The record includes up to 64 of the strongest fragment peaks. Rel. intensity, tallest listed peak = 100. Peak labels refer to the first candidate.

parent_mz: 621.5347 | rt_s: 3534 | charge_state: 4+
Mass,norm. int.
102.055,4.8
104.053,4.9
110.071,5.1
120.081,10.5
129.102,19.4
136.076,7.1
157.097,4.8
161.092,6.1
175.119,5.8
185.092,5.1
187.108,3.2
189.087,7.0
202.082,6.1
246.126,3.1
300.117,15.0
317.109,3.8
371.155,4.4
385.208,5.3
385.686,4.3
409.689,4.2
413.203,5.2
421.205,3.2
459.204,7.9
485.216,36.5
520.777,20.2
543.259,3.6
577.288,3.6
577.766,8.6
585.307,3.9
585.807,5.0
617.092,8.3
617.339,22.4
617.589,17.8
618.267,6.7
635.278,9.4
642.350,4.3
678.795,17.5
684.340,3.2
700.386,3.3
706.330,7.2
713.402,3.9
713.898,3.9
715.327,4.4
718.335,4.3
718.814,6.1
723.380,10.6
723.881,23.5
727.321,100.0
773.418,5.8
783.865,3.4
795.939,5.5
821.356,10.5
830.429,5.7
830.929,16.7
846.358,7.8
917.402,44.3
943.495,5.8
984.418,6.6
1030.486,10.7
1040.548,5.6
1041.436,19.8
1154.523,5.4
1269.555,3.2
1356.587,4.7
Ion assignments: {"y1 +R": 175.119, "y4 +NC[+57.0215]K": 577.288, "y5 +E": 706.330, "y6 +D": 821.356, "y7 +Y": 984.418, "y8 +G": 1041.436, "y9 +L": 1154.523, "y9^2+": 577.766, "y10 +D": 1269.555, "y10^2+": 635.278, "y11 +S": 1356.587, "y11^2+": 678.795, "y12^2+ +P": 727.321, "y12^3+": 485.216, "y13^2+ +I": 783.865, "b2 +TS": 189.087, "b6": 618.267, "b7 +P": 715.327, "b8 +M": 846.358, "b9 +A": 917.402, "b9^2+": 459.204, "b10 +I": 1030.486, "y12-NH3^2+": 718.814, "a2": 161.092, "internal PS-CO": 157.097, "internal PS": 185.092, "internal PSD": 300.117, "internal IPSD": 413.203, "imm E": 102.055, "imm M": 104.053, "imm Y": 136.076}
Best match: TSDAKDPMAIPSDLGYDENC[+57.0215]KR
Certainty: high
Not ruled out: none
Mods: carbamidomethylation on C20 | Monoisotopic mass: 2482.1104 Da | Matched intensity: 60% | Bonds covered: 15 of 21 | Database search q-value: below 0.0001 | Measured neutral mass: 2482.110 Da | Order taken from the database: T1-S2, D3-D6, N19-K21

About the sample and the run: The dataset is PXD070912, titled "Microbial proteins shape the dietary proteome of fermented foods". Recorded for this sample: material: tempeh; extract: SDS lysate, S-Trap tryptic peptides. The peptides come from proteins digested with trypsin. Acquisition: HCD on Orbitrap Exploris 480.